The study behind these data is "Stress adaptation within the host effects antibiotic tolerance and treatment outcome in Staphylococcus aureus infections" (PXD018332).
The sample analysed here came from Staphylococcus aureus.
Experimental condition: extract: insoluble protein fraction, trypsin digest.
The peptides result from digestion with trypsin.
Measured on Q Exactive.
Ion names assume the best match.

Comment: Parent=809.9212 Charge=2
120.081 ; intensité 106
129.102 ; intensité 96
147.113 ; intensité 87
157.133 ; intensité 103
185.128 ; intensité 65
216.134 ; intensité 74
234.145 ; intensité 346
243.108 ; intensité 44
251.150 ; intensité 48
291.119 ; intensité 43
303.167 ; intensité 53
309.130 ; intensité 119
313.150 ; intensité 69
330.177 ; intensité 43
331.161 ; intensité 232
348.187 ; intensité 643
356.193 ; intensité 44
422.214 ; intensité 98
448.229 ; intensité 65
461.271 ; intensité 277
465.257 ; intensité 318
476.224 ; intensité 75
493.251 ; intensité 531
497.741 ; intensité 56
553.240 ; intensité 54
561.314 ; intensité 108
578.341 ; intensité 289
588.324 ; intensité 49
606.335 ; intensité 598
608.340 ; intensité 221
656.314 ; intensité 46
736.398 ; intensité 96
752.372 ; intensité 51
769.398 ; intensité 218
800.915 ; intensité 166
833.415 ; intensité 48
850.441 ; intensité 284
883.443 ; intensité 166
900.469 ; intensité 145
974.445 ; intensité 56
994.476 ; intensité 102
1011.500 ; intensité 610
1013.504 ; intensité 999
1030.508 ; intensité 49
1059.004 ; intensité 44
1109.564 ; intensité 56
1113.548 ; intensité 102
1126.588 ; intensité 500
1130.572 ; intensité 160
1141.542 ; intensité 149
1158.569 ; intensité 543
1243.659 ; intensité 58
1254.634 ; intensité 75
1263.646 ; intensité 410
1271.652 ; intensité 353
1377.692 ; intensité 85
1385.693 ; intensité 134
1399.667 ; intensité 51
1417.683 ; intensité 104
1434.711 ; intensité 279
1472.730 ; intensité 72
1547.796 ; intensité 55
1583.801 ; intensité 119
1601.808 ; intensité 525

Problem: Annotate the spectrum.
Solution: y1 +K 147.113, y2 +S 234.145, y3 +N 348.187, y4 +I 461.271, y5 +F 608.340, y6 +Q 736.398, y7 +N 850.441, y8 +Y 1013.504, y9 +I 1126.588, y10 +H 1263.646, y11 +N 1377.692, y12 +G 1434.711, y13 +L 1547.796, b2 +AL 185.128, b4 +GN 356.193, b5 +H 493.251, b6 +I 606.335, b7 +Y 769.398, b8 +N 883.443, b9 +Q 1011.500, b10 +F 1158.569, b11 +I 1271.652, b12 +N 1385.693, b13 +S 1472.730, y1-H2O 129.102, y2-H2O 216.134, y3-H2O 330.177, y3-NH3 331.161, y7-NH3 833.415, y9-NH3 1109.564, y12-NH3 1417.683, b5-NH3 476.224, b6-H2O 588.324, b7-NH3 752.372, b9-NH3 994.476, b9-NH3++ 497.741, b10-NH3 1141.542, b11-NH3 1254.634, a2 157.133, a5 465.257, a6 578.341, a10 1130.572, a11 1243.659, prec-H2O++ 800.915, int(NQ) 243.108, int(HI) 251.150, int(GNH) 309.130, int(LGNH) 422.214, int(YNQF) 553.240, immonium F 120.081

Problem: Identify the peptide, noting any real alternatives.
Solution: ALGNHIYNQFINSK
How sure: high
Next best: n/a

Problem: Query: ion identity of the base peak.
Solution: The peak at m/z 1013.504 is the ion y8, which here means the last 8 residues (YNQFINSK), charge 1+.

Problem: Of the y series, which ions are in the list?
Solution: y1, y2, y3, y4, y5, y6, y7, y8, y9, y10, y11, y12 and y13.

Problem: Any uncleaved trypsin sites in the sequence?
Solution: The peptide contains none.

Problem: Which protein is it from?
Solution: Glutamine synthetase (glnA, P0A040), residues 410 to 423 (not unique: other genes encoding it, 3).